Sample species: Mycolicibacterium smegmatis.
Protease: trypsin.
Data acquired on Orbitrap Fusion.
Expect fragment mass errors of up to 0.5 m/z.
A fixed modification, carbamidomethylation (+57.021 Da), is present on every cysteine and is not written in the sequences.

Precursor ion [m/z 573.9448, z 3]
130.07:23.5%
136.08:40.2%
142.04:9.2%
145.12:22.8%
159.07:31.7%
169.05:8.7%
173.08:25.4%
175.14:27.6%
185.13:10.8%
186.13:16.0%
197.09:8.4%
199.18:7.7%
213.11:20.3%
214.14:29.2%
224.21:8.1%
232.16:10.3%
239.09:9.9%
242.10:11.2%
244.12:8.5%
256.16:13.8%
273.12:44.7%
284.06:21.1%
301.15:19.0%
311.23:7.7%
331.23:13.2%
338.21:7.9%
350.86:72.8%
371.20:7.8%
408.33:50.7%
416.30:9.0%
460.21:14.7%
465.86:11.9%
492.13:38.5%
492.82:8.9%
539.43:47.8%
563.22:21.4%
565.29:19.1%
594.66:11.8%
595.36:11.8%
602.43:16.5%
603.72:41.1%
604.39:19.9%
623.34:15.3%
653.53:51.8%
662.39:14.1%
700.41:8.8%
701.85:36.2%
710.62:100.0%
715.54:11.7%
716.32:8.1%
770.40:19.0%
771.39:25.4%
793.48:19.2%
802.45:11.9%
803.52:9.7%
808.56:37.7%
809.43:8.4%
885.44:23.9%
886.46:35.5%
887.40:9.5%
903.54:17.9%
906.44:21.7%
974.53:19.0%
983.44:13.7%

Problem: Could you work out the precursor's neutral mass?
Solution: 1718.813 Da, found by subtracting 1.00728 from the m/z and multiplying the difference by 3.

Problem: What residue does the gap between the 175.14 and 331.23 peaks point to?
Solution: The separation is 156.09, consistent with arginine (R) at residue mass 156.10.

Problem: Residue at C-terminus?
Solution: R, that is, arginine.

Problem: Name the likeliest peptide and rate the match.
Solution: NWNVEFDDAGAIGRR (prob. 0.99)

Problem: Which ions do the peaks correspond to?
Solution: 175.14 [y1], 331.23 [y2], 700.41 [y7], 350.86 [y7 2+], 408.33 [y8 2+], 465.86 [y9 2+], 311.23 [y9 3+], 539.43 [y10 2+], 603.72 [y11 2+], 653.53 [y12 2+], 710.62 [y13 2+], 301.15 [b2], 371.20 [y3-NH3], 284.06 [b2-NH3], 273.12 [a2], 159.07 [W immonium]

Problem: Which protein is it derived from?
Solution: Glycine--tRNA ligase (glyS, A0R0R9), residues 393 to 407.

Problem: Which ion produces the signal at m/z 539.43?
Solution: The annotation at m/z 539.43 is y10 2+, which stands for the last 10 residues (FDDAGAIGRR), charge 2+.